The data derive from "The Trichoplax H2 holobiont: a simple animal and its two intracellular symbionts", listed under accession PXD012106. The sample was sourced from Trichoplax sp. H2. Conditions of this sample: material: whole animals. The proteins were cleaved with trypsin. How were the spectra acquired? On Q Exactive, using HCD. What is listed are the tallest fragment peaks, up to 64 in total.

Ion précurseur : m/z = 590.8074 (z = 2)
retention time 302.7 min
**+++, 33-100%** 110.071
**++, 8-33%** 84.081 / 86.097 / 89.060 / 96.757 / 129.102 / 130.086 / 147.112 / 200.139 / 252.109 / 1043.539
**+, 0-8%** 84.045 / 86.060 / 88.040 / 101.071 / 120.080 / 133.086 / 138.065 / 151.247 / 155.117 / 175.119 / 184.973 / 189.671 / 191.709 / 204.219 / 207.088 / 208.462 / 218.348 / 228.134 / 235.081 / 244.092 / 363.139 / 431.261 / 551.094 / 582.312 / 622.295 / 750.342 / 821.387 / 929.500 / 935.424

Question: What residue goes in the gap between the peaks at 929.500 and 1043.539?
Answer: Gap: 114.039 | Match: asparagine (N) | Residue mass: 114.043

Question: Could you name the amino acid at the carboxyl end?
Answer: K = lysine.

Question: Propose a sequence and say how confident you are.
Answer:
1. HNELQQANVK (0.99)

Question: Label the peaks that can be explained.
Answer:
  84.045 imm. E-H2O
  84.081 imm. K-NH3
  86.097 imm. L/I
  101.071 imm. Q
  110.071 imm. H
  129.102 y1-H2O
  130.086 y1-NH3
  147.112 y1
  235.081 b2-NH3
  244.092 int NE
  252.109 b2
  363.139 b3-H2O
  431.261 y4
  622.295 b5
  750.342 b6
  821.387 b7
  929.500 y8
  935.424 b8
  1043.539 y9

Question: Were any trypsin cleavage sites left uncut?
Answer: Missed cleavages: none.

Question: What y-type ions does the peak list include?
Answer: y1, y4, y8 and y9.

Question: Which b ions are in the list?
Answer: b2, b5, b6, b7 and b8.